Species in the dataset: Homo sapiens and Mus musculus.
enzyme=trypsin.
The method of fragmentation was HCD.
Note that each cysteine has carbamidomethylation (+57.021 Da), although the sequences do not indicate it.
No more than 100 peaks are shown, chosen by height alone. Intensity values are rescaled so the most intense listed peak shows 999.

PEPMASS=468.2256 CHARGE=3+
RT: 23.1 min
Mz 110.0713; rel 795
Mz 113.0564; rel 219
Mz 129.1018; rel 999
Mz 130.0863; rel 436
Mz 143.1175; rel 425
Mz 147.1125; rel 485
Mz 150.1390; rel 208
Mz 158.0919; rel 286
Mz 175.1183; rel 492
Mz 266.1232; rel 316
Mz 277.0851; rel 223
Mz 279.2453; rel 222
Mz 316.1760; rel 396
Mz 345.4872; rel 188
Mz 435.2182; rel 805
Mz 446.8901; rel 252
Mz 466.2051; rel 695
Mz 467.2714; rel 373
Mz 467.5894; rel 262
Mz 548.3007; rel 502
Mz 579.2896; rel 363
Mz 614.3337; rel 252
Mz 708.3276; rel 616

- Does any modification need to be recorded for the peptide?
  Yes, the peptide has oxidation on M7.

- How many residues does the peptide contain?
  Residue count: 12.

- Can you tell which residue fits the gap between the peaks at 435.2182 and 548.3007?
  They sit 113.0825 apart, and that matches leucine or isoleucine (L/I) (residue mass 113.0841).

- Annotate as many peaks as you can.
  129.10,y1-H2O
435.22,y4
110.07,imm H
466.21,b4
708.33,b6
548.30,y5
147.11,y1
130.09,y1-NH3
579.29,b5
266.12,b2
446.89,prec-CH4SO 3+
277.09,int EM[+15.9949]

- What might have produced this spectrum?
  HQEALEM[+15.9949]ISNSK, 99%